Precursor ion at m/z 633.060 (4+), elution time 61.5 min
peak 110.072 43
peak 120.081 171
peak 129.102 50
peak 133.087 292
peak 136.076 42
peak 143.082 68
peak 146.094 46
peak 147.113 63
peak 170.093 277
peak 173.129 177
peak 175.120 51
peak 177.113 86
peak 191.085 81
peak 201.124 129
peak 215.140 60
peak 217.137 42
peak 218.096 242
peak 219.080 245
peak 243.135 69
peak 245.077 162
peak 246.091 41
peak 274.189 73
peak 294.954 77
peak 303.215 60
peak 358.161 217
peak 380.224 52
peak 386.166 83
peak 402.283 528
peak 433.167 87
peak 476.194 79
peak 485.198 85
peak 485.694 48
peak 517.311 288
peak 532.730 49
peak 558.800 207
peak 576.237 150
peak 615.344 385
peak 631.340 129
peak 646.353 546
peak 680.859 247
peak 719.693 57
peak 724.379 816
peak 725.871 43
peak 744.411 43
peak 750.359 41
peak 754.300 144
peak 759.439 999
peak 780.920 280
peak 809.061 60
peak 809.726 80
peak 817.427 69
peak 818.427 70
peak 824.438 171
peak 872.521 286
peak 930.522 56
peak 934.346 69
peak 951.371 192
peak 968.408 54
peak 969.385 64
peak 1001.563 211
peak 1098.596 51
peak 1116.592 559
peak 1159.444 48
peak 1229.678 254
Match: NMQHQN(deam)QSLSMLDEILEDVRK [0.50]; or NMQHQ(deam)NQSLSMLDEILEDVRK [0.25]; or NMQ(deam)HQNQSLSMLDEILEDVRK [0.15]; or N(deam)MQHQNQSLSMLDEILEDVRK [0.05]
Protein: Transmembrane and coiled-coil domain-containing protein 3 (TMCO3, Q6UWJ1)
Position in protein: 169-189
Protein's organism: Homo sapiens
Measured neutral mass: 2528.211 Da
Fragment annotation (first sequence):
759.439  y6
724.379  y12^2+
1116.592  y9
646.353  y5
402.283  y3
615.344  y10^2+
517.311  y4
872.521  y7
780.920  y13^2+
1229.678  y10
680.859  y11^2+
219.080  int. SM
218.096  a2
358.161  int. LDE
1001.563  y8
558.800  y9^2+
951.371  b8-18
173.129  int. SL-28
824.438  y14^2+
245.077  int. DE
754.300  b6
201.124  int. SL
433.167  b7-17^2+
485.198  b8^2+
191.085  int. SM-28
476.194  b8-18^2+
243.135  int. EI
969.385  b8
147.113  y1
303.215  y2
215.140  int. EI-28
380.224  y6^2+
129.102  y1-18
532.730  b9-18^2+
110.072  imm(H)
246.091  b2

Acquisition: Source organism: Homo sapiens. Digestion: trypsin. Fragment ions were generated by HCD.